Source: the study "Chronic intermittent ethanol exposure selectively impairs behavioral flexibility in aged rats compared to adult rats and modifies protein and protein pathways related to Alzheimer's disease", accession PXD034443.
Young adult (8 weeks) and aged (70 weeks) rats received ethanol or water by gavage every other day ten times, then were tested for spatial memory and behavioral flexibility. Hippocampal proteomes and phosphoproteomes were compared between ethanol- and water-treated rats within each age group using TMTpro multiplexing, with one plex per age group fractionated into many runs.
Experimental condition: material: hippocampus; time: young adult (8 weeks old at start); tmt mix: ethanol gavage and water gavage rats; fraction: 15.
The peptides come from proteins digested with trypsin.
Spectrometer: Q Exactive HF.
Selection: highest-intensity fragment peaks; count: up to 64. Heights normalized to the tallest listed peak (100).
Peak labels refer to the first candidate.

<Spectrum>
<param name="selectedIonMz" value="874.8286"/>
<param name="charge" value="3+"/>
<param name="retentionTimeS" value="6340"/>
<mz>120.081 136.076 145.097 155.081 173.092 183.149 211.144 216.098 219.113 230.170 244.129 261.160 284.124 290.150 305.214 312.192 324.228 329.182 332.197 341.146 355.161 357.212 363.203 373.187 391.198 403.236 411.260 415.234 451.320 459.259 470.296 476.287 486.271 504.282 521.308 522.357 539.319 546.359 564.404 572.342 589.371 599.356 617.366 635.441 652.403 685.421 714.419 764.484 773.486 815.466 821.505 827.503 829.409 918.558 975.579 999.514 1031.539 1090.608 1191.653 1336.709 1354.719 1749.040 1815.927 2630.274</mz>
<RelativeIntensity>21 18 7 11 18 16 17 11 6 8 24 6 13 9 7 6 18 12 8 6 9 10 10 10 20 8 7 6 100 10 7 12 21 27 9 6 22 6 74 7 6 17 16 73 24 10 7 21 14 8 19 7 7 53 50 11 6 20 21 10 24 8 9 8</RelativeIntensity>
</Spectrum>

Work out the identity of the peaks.
ion	m/z
y(1)	451.320
y(2)	564.404
y(3)	635.441
y(4)	764.484
y(5)	821.505
y(5)(2+)	411.260
y(6)	918.558
y(7)	975.579
y(8)	1090.608
y(9)	1191.653
y(10)	1354.719
b(2)	173.092
b(3)	244.129
b(4)	391.198
b(5)	504.282
b(6)	617.366
b(7)	714.419
b(8)	827.503
y(10)-H2O	1336.709
b(2)-H2O	155.081
b(4)-H2O	373.187
b(5)-H2O	486.271
b(6)-H2O	599.356
a(2)	145.097
a(4)	363.203
a(5)	476.287
a(6)	589.371
internal-LP-CO	183.149
internal-LP	211.144
internal-SQ	216.098
internal-AF	219.113
internal-FL	261.160
internal-PGE	284.124
internal-AAF	290.150
internal-LLP	324.228
internal-LSQ	329.182
internal-AFL	332.197
internal-GPGE	341.146
internal-PGEA	355.161
internal-AAFL	403.236
internal-PILSQ	539.319
internal-PILSQI	652.403
imm. F	120.081
imm. Y	136.076
cleaved tag	305.214

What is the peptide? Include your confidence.
TAAFLLPILSQIYTDGPGEALK[TMTpro]
Posterior probability: 99%

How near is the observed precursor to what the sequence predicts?
We calculate m/z 874.8286, so the error is 0.0 ppm.

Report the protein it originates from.
RNA helicase (Ddx3y, A0A8I6A7A4), residues 224 to 245 (not unique: other genes encoding it, 1).